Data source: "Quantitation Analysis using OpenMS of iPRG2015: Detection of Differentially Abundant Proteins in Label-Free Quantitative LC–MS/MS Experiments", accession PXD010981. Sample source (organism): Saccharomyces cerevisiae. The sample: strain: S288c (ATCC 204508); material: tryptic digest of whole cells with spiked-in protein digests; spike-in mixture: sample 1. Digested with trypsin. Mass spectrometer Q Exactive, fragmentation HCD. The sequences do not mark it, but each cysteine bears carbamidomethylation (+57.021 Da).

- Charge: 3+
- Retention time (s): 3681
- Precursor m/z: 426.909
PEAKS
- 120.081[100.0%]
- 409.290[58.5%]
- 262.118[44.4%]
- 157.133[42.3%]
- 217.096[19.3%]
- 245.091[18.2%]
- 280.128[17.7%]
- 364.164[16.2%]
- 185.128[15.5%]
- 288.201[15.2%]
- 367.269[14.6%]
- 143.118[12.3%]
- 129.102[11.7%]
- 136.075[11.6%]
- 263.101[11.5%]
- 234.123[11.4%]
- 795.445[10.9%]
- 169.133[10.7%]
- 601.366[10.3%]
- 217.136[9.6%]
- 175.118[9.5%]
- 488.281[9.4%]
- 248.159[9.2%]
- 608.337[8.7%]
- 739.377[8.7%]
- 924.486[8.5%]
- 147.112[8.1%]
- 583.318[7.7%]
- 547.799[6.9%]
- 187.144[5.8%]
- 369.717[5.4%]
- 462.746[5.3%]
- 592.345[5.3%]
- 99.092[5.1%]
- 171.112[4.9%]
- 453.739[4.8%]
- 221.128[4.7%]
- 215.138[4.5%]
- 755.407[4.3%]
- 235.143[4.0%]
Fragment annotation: 175.12 [y1 +R]; 288.20 [y2 +I]; 488.28 [y4 +AE]; 601.37 [y5 +L]; 369.72 [y6^2 +H]; 795.45 [y7 +G]; 924.49 [y8 +E]; 462.75 [y8^2]; 547.80 [y10^2 +GI]; 583.32 [y11^2 +A]; 185.13 [b2 +IA]; 453.74 [y8-H2O^2]; 157.13 [a2]
Peptide candidates:
1) IAGIEGHLAEIR	0.99
Explained intensity: 26%; Cleavages seen: 9 of 11; Source protein: Mediator of RNA polymerase II transcription subunit 20 (SRB2, P34162); Position in protein: 167-178; Neutral mass: 1277.705 Da; Residues the ladder does not order: G3-I4, A9-E10